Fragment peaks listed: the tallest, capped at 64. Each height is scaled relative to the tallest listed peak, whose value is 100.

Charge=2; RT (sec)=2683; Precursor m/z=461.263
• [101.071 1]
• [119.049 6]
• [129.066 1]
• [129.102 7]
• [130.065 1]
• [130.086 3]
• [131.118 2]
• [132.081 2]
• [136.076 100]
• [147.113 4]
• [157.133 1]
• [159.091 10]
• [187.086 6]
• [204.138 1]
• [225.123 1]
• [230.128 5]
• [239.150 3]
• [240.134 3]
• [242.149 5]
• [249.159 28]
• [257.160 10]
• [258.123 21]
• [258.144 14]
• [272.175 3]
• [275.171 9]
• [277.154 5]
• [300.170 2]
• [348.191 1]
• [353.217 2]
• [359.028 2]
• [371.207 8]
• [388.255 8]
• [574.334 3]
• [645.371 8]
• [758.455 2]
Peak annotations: 147.113 -> y1; 275.171 -> y2; 388.255 -> y3; 574.334 -> y4; 645.371 -> y5; 758.455 -> y6; 277.154 -> b2; 348.191 -> b3; 129.102 -> y1-H2O; 130.086 -> y1-NH3; 257.160 -> y2-H2O; 258.144 -> y2-NH3; 249.159 -> a2; 230.128 -> int(AW-CO); 242.149 -> int(IQ); 258.123 -> int(AW); 272.175 -> int(WI-CO); 300.170 -> int(WI); 371.207 -> int(LAW); 101.071 -> Imm-Q; 136.076 -> Imm-Y; 159.091 -> Imm-W
Top hit: YLAWIQK
How sure: 99%
Modifications: none
Molecular formula: C46H68N10O10
Intensity explained: 89%
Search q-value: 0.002
Taxon: Mus musculus
Order not shown by the fragments: none

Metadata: Origin (species): Mus musculus. Sample details: strain: CD1; material: plasma; extract: heparin-bound fraction; health: normal pancreas. The protease used was trypsin. The peptides were measured on Q Exactive.